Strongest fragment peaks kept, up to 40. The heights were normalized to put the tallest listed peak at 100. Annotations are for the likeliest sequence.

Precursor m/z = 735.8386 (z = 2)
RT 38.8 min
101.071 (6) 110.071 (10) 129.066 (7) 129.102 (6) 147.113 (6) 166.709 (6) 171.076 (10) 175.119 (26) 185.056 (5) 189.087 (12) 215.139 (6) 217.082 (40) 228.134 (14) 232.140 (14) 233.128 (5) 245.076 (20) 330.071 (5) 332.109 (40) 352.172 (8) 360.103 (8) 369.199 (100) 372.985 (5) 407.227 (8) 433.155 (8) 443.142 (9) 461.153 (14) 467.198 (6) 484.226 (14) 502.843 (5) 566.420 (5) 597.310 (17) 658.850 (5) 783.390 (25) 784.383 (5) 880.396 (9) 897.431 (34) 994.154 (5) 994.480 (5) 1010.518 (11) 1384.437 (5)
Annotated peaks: {"y1 +R": 175.119, "y2 +G": 232.140, "y3 +H": 369.199, "y4 +D": 484.226, "y5 +L": 597.310, "y6 +W": 783.390, "y7 +N": 897.431, "y8 +L": 1010.518, "b2 +TD": 217.082, "b3 +D": 332.109, "b4 +E": 461.153, "y3-17": 352.172, "y4-17": 467.198, "b4-18": 443.142, "a2": 189.087, "a4": 433.155, "internal LN": 228.134, "internal DE": 245.076, "internal DDE": 360.103, "imm. H": 110.071}
Best candidate: TDDELNWLDHGR
Confidence in the match: secure
Chemical formula: C62H91N19O23 | Precursor mass error: +6.2 ppm | Cleavages seen: 10 of 11 | From protein: Talin-1 (TLN1, Q9Y490)

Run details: Sample organism: Homo sapiens. Recorded for this sample: clinical group: histologically normal; time: adult; material: platelets; extract: basic reversed-phase peptide fractionation; method: basic reversed-phase fractionation, LTQ Orbitrap Velos; fraction: 20. The data were collected using HCD fragmentation.